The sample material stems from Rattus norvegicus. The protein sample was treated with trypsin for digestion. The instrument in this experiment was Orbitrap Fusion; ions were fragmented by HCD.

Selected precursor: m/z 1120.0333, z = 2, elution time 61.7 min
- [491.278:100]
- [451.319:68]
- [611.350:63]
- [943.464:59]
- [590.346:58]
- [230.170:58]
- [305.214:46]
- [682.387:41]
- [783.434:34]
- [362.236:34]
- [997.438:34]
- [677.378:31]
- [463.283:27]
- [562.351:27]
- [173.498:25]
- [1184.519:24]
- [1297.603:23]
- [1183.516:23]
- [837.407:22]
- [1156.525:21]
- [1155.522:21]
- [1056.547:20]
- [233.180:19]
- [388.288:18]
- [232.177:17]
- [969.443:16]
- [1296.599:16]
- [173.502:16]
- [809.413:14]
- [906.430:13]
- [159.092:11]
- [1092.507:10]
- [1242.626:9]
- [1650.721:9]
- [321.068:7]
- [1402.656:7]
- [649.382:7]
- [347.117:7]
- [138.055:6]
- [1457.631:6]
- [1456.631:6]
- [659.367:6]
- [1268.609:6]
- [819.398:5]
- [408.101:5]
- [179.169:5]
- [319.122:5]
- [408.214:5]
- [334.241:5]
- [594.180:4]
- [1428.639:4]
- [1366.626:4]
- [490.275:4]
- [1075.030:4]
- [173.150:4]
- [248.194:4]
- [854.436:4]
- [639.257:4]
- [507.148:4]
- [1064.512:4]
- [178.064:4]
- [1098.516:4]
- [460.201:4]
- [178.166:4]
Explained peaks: {"y1": 451.319, "y2": 611.350, "y3": 682.387, "y4": 783.434, "y5": 943.464, "y6": 1056.547, "y7": 1242.626, "y8": 1402.656, "b1": 362.236, "b2": 491.278, "b3": 590.346, "b4": 677.378, "b5": 837.407, "b6": 997.438, "b7": 1183.516, "b8": 1296.599, "b9": 1456.631, "b4-H2O": 659.367, "b5-H2O": 819.398, "a1": 334.241, "a2": 463.283, "a3": 562.351, "a4": 649.382, "a5": 809.413, "a6": 969.443, "a7": 1155.522, "a8": 1268.609, "a9": 1428.639, "internal C[Carbamidomethyl]W-CO": 319.122, "internal C[Carbamidomethyl]C[Carbamidomethyl]": 321.068, "internal C[Carbamidomethyl]W": 347.117, "internal SC[Carbamidomethyl]C[Carbamidomethyl]": 408.101, "internal C[Carbamidomethyl]WI": 460.201, "internal C[Carbamidomethyl]C[Carbamidomethyl]W": 507.148, "internal SC[Carbamidomethyl]C[Carbamidomethyl]W": 594.180, "Imm-W": 159.092, "intact tag": 305.214, "a7 M+1": 1156.525, "b7 M+1": 1184.519, "b8 M+1": 1297.603, "b9 M+1": 1457.631}
Peptide call: [TMTpro]-GEVSC[Carbamidomethyl]C[Carbamidomethyl]WIC[Carbamidomethyl]TAC[Carbamidomethyl]K[TMTpro], 0.99
Theoretical neutral mass: 2238.0551 Da
Precursor mass error: -1.4 ppm
Intensity explained: 79%
Cleavages seen: 12 of 12
Protein: Metabotropic glutamate receptor 1 (Grm1, P23385)
Position in protein: 539-551
Observed mass: 2238.052 Da